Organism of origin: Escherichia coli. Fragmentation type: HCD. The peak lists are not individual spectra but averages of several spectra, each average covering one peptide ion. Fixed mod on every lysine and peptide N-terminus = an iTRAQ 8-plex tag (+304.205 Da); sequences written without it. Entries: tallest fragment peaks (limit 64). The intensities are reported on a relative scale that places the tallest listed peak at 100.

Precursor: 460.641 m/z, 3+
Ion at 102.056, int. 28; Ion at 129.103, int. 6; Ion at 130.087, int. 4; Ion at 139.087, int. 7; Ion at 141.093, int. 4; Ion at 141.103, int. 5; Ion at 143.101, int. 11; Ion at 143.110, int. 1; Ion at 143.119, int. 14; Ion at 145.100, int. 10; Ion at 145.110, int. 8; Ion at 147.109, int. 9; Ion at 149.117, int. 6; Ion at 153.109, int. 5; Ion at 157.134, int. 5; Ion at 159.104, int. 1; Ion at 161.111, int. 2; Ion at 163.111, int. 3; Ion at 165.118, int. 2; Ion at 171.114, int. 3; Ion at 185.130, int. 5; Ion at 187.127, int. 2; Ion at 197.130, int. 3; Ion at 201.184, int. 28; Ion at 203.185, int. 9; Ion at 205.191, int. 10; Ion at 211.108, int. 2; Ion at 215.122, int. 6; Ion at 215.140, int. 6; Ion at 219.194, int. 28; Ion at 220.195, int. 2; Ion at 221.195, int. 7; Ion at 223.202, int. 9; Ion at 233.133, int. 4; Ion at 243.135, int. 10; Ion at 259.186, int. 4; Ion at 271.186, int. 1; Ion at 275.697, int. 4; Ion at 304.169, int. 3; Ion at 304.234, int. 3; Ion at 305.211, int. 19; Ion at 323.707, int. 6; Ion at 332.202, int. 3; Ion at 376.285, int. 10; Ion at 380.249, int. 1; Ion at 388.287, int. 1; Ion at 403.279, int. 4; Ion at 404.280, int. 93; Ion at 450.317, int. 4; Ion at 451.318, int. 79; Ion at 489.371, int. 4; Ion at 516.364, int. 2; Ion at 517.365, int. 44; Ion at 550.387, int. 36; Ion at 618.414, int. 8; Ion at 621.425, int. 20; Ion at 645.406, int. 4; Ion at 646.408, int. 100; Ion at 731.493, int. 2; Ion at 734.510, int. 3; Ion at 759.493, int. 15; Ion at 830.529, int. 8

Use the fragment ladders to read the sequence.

Precursor neutral mass is 1378.901 Da (m/z 460.641, charge state 3+).

The y-ion series, read from the C-terminus, with a start of 19.018 (water plus a proton):
y1 451.318: +432.300 = K(+304.21)
y2 550.387: +99.069 = V
y3 621.425: +71.038 = A
y4 734.510: +113.085 = L/I
MH+ minus the last y ion: 645.40 = residues not identified by this step

Reading the b ions from the N-terminus, with a proton (1.007) as the start:
b1 404.280: +403.273 = V with the terminal +304.21
b2 517.365: +113.085 = L/I
b3 646.408: +129.043 = E
b4 759.493: +113.085 = L/I
b5 830.529: +71.036 = A
Subtracting water and the last b ion from MH+: 531.37 = a gap that fits K(+304.21) + V (order open)

We match the spectrum to VIEIAVK, calculated mass 1378.901 Da. The masses do not tell L from I, so that choice is not read from the ladders.

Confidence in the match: 0.99
Fragment ions: 102.056: immonium E, 143.119: internal AV-CO, 157.134: internal IA-CO, 171.114: internal AV, 185.130: internal IA, 215.140: internal IE-CO, 243.135: internal IE, 275.697: y2++, 305.211: cleaved tag, 376.285: a1, 404.280: b1, 451.318: y1, 489.371: a2, 517.365: b2, 550.387: y2, 618.414: a3, 621.425: y3, 646.408: b3, 731.493: a4, 734.510: y4, 759.493: b4, 830.529: b5